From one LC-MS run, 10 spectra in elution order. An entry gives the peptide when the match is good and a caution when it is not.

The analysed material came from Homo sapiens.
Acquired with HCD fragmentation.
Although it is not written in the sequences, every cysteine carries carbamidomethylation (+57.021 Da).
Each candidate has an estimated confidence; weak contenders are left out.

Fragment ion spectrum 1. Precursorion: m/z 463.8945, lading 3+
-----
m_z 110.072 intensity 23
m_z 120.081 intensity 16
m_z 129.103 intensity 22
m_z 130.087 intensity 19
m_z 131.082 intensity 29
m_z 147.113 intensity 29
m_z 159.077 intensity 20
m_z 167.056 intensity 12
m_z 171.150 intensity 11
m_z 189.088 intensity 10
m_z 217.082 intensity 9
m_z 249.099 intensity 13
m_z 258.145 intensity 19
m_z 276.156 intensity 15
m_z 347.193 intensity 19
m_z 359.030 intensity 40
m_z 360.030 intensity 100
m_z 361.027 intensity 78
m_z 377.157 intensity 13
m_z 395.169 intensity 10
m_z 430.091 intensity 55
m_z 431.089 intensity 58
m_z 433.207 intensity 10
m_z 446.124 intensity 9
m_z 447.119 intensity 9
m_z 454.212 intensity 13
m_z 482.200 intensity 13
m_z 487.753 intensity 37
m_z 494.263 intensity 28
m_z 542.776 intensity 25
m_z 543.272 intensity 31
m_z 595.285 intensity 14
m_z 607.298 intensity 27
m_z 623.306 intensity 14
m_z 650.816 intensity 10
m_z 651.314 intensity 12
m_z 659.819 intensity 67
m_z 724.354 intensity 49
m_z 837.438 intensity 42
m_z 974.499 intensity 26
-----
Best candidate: ASEQHLTQ[+0.9840]FAEK [high]
Labelled peaks: y11++ at 659.819, y6 at 724.354, y7 at 837.438, y8++ at 487.753, y9-NH3++ at 543.272, y1 at 147.113, a2 at 131.082, y4 at 494.263, y10-H2O++ at 607.298, y8 at 974.499, y9-H2O++ at 542.776, immonium H at 110.072, y1-H2O at 129.103, b2 at 159.077, y2-H2O at 258.145, y1-NH3 at 130.087, y3 at 347.193, immonium F at 120.081, y2 at 276.156, y5 at 623.306, int. SEQH at 482.200, int. EQH-H2O at 377.157, y11-H2O++ M+1 at 651.314, y11-H2O++ at 650.816, int. SE-CO at 189.088, int. EQH at 395.169, int. SE at 217.082

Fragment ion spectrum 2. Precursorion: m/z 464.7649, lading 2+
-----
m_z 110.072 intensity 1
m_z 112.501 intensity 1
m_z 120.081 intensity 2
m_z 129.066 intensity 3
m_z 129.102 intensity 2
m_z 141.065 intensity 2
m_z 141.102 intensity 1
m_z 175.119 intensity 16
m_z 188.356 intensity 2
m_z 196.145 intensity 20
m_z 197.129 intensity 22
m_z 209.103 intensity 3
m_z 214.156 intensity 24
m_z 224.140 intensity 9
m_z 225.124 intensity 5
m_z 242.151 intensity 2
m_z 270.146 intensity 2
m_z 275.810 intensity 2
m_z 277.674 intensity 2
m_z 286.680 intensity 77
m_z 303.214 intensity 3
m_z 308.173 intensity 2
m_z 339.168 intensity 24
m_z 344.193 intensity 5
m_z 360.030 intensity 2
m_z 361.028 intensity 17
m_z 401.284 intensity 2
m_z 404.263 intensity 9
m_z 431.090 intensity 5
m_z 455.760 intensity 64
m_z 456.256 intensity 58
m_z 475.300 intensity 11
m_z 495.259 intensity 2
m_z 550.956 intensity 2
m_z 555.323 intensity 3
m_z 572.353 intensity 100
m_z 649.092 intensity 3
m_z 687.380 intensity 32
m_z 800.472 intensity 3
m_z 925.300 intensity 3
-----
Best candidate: QIDPATKR [high]
Labelled peaks: y5 at 572.353, y5++ at 286.680, precursor-H2O++ at 455.760, precursor-NH3++ at 456.256, y6 at 687.380, a2 at 214.156, b3-H2O at 339.168, y1 at 175.119, y4 at 475.300, y3 at 404.263, b2-H2O at 224.140, b2-NH3 at 225.124, y6++ at 344.193, y7 at 800.472, y2 at 303.214, y5-NH3 at 555.323, int. PAT at 270.146, y5-H2O++ at 277.674, b2 at 242.151

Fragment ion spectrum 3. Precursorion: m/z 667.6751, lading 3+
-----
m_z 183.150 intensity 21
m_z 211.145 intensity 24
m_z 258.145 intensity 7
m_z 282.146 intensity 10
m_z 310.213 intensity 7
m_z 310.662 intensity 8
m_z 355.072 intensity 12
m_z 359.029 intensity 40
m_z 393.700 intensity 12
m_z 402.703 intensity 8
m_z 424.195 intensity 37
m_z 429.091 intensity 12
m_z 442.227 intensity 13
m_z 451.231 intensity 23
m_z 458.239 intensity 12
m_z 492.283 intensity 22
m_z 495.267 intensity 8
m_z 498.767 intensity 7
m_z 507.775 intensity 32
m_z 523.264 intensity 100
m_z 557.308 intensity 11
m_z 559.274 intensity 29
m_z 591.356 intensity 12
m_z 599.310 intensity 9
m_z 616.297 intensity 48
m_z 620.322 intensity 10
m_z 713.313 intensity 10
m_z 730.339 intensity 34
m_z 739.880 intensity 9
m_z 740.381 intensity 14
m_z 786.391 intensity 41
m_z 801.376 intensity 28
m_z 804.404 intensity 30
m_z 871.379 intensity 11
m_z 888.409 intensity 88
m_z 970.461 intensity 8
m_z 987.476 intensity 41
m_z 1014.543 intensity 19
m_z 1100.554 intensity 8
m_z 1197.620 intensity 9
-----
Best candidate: ASHQVPPSPLVSANGPGEEK [high]
Labelled peaks: b5 at 523.264, y9 at 888.409, y6 at 616.297, y10 at 987.476, b8-H2O at 786.391, b4 at 424.195, y7 at 730.339, b10++ at 507.775, b8 at 804.404, y5 at 559.274, y8 at 801.376, int. PL at 211.145, b9++ at 451.231, int. PPSPL at 492.283, int. PL-CO at 183.150, b10 at 1014.543, y15++ M+1 at 740.381, b9-H2O++ at 442.227, int. PPSPLV at 591.356, b8-H2O++ at 393.700, y9-NH3 at 871.379, b11++ at 557.308, b6 at 620.322, int. PPS at 282.146, y7-NH3 at 713.313, y15++ at 739.880, y12++ at 599.310, y12 at 1197.620, y11 at 1100.554, b8++ at 402.703, a5 at 495.267, b6++ at 310.662, int. PLV at 310.213, y2-H2O at 258.145, b10-H2O++ at 498.767

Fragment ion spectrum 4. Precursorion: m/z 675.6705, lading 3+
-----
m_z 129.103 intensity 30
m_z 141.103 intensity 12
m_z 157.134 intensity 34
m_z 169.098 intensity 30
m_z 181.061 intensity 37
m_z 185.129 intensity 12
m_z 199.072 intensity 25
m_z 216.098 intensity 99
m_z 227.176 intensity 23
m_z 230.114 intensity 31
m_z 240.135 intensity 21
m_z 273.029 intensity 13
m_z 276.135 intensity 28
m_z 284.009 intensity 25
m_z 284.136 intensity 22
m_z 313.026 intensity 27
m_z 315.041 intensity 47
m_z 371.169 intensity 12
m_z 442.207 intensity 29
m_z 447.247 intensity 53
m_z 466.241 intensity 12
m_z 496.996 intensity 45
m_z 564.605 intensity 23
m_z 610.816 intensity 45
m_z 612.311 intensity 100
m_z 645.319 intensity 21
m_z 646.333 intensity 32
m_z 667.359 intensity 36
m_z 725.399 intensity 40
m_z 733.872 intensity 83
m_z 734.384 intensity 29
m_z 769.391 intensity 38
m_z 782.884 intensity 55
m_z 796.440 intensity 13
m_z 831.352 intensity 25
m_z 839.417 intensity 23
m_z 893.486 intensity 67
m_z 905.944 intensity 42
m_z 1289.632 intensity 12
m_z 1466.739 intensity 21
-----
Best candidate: EKSQDGGELTSPALGLASHQ [fairly high]
Labelled peaks: y6 at 612.311, y9 at 893.486, y9++ at 447.247, y7 at 725.399, y4 at 442.207, b8 at 831.352, y2 at 284.136, b2-H2O at 240.135, y8 at 796.440, y3 at 371.169

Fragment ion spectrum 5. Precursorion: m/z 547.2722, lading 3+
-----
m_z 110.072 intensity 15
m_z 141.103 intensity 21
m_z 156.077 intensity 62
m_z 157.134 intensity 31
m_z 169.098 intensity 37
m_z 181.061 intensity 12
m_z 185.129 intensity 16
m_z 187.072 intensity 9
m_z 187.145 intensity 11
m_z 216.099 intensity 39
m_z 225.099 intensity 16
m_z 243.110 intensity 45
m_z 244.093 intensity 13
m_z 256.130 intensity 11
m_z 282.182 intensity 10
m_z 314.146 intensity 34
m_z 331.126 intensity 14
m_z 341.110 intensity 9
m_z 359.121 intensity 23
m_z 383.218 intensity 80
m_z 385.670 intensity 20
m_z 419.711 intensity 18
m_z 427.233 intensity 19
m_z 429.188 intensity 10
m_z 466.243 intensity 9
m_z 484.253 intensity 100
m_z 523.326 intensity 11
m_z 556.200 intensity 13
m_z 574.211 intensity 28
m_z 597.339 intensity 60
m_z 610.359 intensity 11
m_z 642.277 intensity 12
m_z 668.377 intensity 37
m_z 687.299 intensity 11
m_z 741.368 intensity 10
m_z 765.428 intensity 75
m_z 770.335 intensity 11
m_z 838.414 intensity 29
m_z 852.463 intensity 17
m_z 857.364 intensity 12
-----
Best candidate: SQDGGELTSPALGLASH [high]
Labelled peaks: y5 at 484.253, y8++ at 383.218, y8 at 765.428, y1 at 156.077, y6 at 597.339, y2 at 243.110, b2 at 216.099, y7 at 668.377, int. PA at 169.098, y3 at 314.146, int. AL-CO at 157.134, b6 at 574.211, int. DGGE at 359.121, int. PA-CO at 141.103, y4 at 427.233, y9 at 852.463, int. AL at 185.129, y2-H2O at 225.099, immonium H at 110.072, b3 at 331.126, b6-H2O at 556.200, int. QD at 244.093, b9-H2O at 857.364, b8-H2O at 770.335, int. SPA at 256.130, b7 at 687.299, int. PALGLA at 523.326, int. PAL at 282.182, y5-H2O at 466.243, int. GE at 187.072

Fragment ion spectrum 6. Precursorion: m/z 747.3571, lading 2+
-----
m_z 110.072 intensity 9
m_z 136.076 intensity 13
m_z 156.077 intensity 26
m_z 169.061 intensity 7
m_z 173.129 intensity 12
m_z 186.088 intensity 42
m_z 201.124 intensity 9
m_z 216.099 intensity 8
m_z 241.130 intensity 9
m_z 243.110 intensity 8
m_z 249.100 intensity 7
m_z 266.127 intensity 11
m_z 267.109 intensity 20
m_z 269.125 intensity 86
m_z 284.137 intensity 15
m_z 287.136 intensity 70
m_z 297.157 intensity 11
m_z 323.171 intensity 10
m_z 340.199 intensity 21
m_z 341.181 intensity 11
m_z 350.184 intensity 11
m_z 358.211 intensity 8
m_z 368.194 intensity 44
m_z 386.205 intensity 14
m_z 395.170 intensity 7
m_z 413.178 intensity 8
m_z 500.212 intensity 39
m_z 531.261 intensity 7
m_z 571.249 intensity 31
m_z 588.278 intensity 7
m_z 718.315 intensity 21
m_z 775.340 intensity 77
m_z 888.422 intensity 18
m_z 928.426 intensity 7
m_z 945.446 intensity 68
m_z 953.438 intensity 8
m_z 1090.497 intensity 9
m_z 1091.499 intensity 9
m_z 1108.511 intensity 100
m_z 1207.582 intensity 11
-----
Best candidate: ANTVYGLGFASEQH [high]
Labelled peaks: y10 at 1108.511, b3-H2O at 269.125, y7 at 775.340, b3 at 287.136, y9 at 945.446, b4-H2O at 368.194, b2 at 186.088, y4 at 500.212, y5 at 571.249, y1 at 156.077, y6 at 718.315, y2-NH3 at 267.109, y8 at 888.422, y2 at 284.137, b4 at 386.205, immonium Y at 136.076, int. TV-CO at 173.129, y11 at 1207.582, y2-H2O at 266.127, immonium H at 110.072, int. TV at 201.124, y10-H2O M+1 at 1091.499, y10-H2O at 1090.497, a4 at 358.211, y3 at 413.178, int. NT at 216.099, b6-H2O at 588.278, b2-NH3 at 169.061, y3-H2O at 395.170, b5-H2O at 531.261, y9-NH3 at 928.426

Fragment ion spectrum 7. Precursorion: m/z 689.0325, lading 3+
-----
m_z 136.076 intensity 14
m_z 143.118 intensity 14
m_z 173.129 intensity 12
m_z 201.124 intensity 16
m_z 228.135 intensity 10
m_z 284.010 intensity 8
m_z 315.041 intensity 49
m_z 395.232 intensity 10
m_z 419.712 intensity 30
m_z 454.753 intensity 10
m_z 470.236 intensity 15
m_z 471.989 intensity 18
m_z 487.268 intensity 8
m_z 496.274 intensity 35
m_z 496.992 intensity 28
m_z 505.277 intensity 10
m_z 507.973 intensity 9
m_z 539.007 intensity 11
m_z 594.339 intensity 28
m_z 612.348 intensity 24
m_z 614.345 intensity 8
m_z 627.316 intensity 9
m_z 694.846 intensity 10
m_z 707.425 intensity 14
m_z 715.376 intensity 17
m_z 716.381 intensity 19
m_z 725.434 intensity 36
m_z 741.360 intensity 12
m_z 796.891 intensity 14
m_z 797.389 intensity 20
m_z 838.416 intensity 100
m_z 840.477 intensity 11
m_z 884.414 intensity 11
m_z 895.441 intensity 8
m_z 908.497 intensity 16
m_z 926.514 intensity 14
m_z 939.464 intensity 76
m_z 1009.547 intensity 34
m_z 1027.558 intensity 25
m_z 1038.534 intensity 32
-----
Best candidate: IGGAKAIIN[+0.9840]STVTPNMTFTK [medium]; IGGAKAIINSTVTPNMTFTK isolated at M+1 [very low]
Labelled peaks (top candidate): y7 at 838.416, y8 at 939.464, y4 at 496.274, y9 at 1038.534, y7++ at 419.712, int. TV at 201.124, y8++ at 470.236, a2 at 143.118, y6 at 741.360, int. TV-CO at 173.129, y3 at 395.232, b3 at 228.135, y5 at 627.316, b13++ at 614.345

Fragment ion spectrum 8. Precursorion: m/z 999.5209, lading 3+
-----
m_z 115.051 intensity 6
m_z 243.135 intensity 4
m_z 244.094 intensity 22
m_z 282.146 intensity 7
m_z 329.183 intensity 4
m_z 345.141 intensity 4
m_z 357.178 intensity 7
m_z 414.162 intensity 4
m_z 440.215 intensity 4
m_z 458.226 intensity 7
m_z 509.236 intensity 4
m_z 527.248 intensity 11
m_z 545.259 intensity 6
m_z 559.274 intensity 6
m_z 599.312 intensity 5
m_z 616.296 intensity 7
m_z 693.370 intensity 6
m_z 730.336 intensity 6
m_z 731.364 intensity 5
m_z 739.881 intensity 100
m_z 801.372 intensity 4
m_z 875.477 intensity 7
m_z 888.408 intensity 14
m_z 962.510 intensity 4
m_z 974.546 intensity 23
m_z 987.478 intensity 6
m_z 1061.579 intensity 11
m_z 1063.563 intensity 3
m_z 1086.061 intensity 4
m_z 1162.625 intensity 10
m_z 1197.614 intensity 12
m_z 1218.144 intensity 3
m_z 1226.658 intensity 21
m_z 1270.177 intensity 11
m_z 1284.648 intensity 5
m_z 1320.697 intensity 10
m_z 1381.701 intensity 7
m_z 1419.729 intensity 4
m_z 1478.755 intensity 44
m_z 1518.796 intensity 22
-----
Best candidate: GGELTSPALGLASHQVPPSPLVSANGPGEEK [high]
Labelled peaks: y15++ at 739.881, y15 at 1478.755, b3 at 244.094, b16 at 1518.796, y25++ at 1226.658, y9 at 888.408, y12 at 1197.614, b6-H2O at 527.248, y26++ at 1270.177, y27++ at 1320.697, y14 at 1381.701, y6 at 616.296, b5 at 458.226, b4 at 357.178, int. PPS at 282.146, b2 at 115.051, y5 at 559.274, y7 at 730.336, y10 at 987.478, b6 at 545.259, y13 at 1284.648, y12++ at 599.312, y15-NH3++ at 731.364, y22++ at 1086.061, y8 at 801.372, b15 at 1419.729, a4 at 329.183, b5-H2O at 440.215, int. EL at 243.135, y25-NH3++ at 1218.144

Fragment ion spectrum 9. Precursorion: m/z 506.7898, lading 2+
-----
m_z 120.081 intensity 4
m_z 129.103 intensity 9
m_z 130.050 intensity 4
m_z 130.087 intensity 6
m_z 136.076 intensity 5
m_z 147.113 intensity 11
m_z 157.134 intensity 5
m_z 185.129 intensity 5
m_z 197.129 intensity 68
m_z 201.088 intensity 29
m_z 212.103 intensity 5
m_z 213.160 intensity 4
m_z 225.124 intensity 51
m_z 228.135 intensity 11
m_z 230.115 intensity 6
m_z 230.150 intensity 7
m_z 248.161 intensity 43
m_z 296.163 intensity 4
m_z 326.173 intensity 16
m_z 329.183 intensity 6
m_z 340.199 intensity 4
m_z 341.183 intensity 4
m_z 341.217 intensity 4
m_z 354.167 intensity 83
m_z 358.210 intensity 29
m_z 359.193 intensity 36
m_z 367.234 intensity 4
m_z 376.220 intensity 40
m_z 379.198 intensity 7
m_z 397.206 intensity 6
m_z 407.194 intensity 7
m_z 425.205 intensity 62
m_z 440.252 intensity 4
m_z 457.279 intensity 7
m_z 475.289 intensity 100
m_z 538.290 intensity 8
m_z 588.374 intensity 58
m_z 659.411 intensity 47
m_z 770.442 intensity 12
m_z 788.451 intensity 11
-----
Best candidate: [-17.0265]-QLEALVQTK [high]
Labelled peaks: y4 at 475.289, b3 at 354.167, a2 at 197.129, b4 at 425.205, y5 at 588.374, b2 at 225.124, y6 at 659.411, y2 at 248.161, y3 at 376.220, y3-NH3 at 359.193, y3-H2O at 358.210, int. EA at 201.088, a3 at 326.173, y7-H2O at 770.442, y1 at 147.113, y7 at 788.451, int. VQ at 228.135, y1-H2O at 129.103, b5 at 538.290, y2-H2O at 230.150, y4-H2O at 457.279, b4-H2O at 407.194, int. VQT at 329.183, a4 at 397.206, y1-NH3 at 130.087, int. QT at 230.115, int. AL at 185.129, int. AL-CO at 157.134, int. QT-H2O at 212.103, int. LV at 213.160, int. LVQ at 341.217

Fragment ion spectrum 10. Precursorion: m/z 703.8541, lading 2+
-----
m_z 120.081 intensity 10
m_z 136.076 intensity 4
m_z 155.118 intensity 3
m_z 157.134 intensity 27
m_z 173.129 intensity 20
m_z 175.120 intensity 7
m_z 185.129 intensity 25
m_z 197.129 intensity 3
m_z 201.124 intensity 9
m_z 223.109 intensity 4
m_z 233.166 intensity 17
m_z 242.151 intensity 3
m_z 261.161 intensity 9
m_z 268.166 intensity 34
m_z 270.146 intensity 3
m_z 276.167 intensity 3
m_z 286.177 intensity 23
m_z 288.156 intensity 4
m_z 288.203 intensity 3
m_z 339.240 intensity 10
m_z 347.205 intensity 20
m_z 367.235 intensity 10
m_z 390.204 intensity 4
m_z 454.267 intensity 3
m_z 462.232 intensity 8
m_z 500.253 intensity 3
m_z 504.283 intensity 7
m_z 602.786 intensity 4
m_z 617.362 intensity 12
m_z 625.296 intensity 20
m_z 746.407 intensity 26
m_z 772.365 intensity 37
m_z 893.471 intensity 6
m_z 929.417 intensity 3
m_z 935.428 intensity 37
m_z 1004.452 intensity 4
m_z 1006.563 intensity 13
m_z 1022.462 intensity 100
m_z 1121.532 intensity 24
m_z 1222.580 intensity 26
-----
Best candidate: ALTVSYFYDATR [high]
Labelled peaks: y8 at 1022.462, y7 at 935.428, y6 at 772.365, b3-H2O at 268.166, a2 at 157.134, y10 at 1222.580, b2 at 185.129, y9 at 1121.532, b3 at 286.177, y3 at 347.205, int. TV-CO at 173.129, y5 at 625.296, b4-H2O at 367.235, immonium F at 120.081, int. TV at 201.124, y4 at 462.232, y1 at 175.120, y8-H2O at 1004.452, int. TVS at 288.156, y10-H2O++ at 602.786, immonium Y at 136.076, int. TVS-H2O at 270.146, y2 at 276.167, b5-H2O at 454.267